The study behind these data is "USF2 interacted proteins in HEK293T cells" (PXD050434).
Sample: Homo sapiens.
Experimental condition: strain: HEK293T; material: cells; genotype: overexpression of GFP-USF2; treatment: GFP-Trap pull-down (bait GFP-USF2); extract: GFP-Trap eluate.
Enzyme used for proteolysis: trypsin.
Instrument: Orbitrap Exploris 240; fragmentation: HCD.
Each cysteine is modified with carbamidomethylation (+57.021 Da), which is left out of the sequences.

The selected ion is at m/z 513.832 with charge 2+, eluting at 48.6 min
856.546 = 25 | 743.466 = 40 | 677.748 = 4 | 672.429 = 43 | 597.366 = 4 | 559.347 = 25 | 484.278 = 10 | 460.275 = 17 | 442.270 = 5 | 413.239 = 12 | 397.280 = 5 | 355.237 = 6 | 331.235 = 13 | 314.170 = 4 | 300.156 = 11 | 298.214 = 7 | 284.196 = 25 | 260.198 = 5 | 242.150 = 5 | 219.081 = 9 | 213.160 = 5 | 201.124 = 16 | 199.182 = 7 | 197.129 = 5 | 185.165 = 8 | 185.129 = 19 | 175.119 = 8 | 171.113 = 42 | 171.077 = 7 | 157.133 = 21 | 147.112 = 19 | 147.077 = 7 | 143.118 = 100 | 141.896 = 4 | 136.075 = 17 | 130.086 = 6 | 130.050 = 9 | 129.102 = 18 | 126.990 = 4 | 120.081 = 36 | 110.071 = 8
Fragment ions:
* 147.112 = y1 +K
* 260.198 = y2 +L
* 331.235 = y3 +A
* 460.275 = y4 +E
* 559.347 = y5 +V
* 672.429 = y6 +L
* 743.466 = y7 +A
* 856.546 = y8 +L
* 171.113 = b2 +GI
* 284.196 = b3 +L
* 355.237 = b4 +A
* 129.102 = y1-H2O
* 130.086 = y1-NH3
* 442.270 = y4-H2O
* 143.118 = a2
* 157.133 = int. LA-CO
* 185.129 = int. LA
* 185.165 = int. LV-CO
* 213.160 = int. LV
* 298.214 = int. ILA
* 300.156 = int. VEA
* 314.170 = int. EAL
* 397.280 = int. LALV
* 413.239 = int. ALVE
Leading candidate: GILALVEALK
Estimated confidence: high, 99%
Alternative assignments: none found
Molecular formula: C48H87N11O13; Monoisotopic mass: 1025.6485 Da; Intensity explained: 75%; Backbone bonds with an ion: 8 of 9; Species: Homo sapiens; Precursor neutral mass: 1025.649 Da; Termini: one end was not made by the enzyme; Residues the ladder does not order: G1-I2